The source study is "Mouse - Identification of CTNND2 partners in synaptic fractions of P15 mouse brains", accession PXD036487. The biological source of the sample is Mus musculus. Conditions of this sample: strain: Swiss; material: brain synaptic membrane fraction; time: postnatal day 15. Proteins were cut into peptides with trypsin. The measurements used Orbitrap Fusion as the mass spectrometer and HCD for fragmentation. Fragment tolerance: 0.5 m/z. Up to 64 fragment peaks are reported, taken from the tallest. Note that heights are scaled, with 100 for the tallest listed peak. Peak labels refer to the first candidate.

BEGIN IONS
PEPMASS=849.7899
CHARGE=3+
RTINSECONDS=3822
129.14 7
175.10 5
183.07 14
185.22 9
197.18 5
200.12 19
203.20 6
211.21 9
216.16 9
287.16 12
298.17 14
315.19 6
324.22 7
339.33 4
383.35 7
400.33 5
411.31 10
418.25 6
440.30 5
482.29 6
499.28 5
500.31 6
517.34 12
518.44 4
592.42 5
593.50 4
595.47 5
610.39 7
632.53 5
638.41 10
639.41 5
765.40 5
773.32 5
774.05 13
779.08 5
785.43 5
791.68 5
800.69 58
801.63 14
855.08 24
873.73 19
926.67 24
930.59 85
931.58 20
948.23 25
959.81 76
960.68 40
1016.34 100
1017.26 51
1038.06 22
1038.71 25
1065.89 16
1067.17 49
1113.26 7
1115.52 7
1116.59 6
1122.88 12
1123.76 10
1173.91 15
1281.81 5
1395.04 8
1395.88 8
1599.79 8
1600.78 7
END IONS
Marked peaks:
773.32 → y14^2
873.73 → y16^2 +SL
930.59 → y17^2 +D
959.81 → y18^2 +G
1016.34 → y19^2 +L
1065.89 → y20^2 +V
1122.88 → y21^2 +N
203.20 → b2 +TT
418.25 → b4 +TN
517.34 → b5 +V
129.14 → y1-18
185.22 → b2-18
400.33 → b4-18
499.28 → b5-18
500.31 → b5-17
785.43 → b8-17
175.10 → a2
518.44 → b5+i
Peptide: TTTNVLGDSLGAGIVEHLSRHELK [probable]
PTMs: none
Formula: C109H183N33O37
Error: +1.0 ppm
Source protein: Excitatory amino acid transporter 1 (Slc1a3, P56564)
Residues: 480-503
Protein's organism: Mus musculus
Precursor neutral mass: 2546.348 Da
Order not shown by the fragments: S9-L10, G11-K24